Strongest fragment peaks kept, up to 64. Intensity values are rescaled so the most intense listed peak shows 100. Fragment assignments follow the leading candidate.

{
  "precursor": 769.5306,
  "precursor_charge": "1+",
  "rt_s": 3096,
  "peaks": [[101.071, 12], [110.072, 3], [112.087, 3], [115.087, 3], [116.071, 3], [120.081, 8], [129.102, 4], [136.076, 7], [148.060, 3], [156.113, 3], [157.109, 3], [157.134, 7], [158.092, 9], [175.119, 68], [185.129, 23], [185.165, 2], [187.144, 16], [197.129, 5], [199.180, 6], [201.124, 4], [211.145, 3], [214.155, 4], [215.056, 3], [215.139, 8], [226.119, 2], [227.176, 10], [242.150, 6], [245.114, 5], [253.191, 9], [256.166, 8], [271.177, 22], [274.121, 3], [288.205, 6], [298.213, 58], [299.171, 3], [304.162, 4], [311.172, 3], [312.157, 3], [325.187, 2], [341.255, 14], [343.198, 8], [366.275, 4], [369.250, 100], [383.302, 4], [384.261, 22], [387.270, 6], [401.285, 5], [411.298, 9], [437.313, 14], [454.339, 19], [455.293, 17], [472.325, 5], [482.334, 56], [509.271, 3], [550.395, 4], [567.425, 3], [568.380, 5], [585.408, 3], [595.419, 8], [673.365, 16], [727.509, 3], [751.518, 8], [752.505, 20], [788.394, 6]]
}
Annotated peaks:
112.09	imm R-NH3
157.11	y1-H2O
157.13	internal LA-CO
175.12	y1
185.13	internal LA
199.18	a2
227.18	b2
256.17	internal LAA
288.21	y2
298.21	b3
341.26	a4
369.25	b4
401.29	y3
454.34	a5
455.29	y4-NH3
472.33	y4
482.33	b5
567.43	a6
595.42	b6
751.52	precursor-H2O
752.51	precursor-NH3
Candidate sequences:
1. LLAALIR, probability 20%
2. LIAALIR, probability 20%
3. IIAAILR, probability 20%
4. LLAAILR, probability 20%
These differ only by I and L, which have the same mass.

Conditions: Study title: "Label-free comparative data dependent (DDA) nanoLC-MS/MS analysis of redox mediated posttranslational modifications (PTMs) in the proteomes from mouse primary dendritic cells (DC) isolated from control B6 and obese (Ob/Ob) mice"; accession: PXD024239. Material from Mus musculus was analysed. Protein digestion was performed with trypsin. Measured on Q Exactive HF.